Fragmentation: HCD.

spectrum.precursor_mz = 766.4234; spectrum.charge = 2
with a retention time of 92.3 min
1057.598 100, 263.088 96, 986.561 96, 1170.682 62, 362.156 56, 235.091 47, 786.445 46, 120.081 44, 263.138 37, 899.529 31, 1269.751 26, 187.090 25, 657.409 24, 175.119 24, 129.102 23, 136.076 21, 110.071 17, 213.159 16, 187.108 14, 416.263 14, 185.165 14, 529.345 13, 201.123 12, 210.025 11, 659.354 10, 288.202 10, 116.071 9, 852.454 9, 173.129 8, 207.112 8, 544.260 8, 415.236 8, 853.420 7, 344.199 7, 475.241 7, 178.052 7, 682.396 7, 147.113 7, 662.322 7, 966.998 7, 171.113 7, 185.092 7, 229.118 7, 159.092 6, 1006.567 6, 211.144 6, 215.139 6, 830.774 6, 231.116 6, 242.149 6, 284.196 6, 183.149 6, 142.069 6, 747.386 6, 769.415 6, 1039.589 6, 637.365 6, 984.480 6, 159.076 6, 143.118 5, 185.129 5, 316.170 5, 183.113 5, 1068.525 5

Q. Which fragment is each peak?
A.
1057.598,y9
263.088,b2
986.561,y8
1170.682,y10
362.156,b3
235.091,a2
786.445,y6
899.529,y7
1269.751,y11
657.409,y5
175.119,y1
213.159,VL internal
416.263,y3
185.165,VL-CO internal
529.345,y4
201.123,SL internal
288.202,y2
173.129,SL-CO internal
415.236,MVLA internal
344.199,MVL internal
475.241,b4
231.116,MV internal
242.149,QL internal
284.196,VLA internal
769.415,y6-NH3
1039.589,y9-H2O
159.076,AS internal
185.129,LA internal
183.113,SL-H2O internal

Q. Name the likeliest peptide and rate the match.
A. MMVLASLEQLQIR (very high)

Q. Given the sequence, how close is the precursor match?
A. Using the theoretical m/z of 766.4204, one obtains an error of +3.9 ppm.

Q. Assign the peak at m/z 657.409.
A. m/z 657.409 is assigned as y5, that is, the last 5 residues (QLQIR), charge 1+.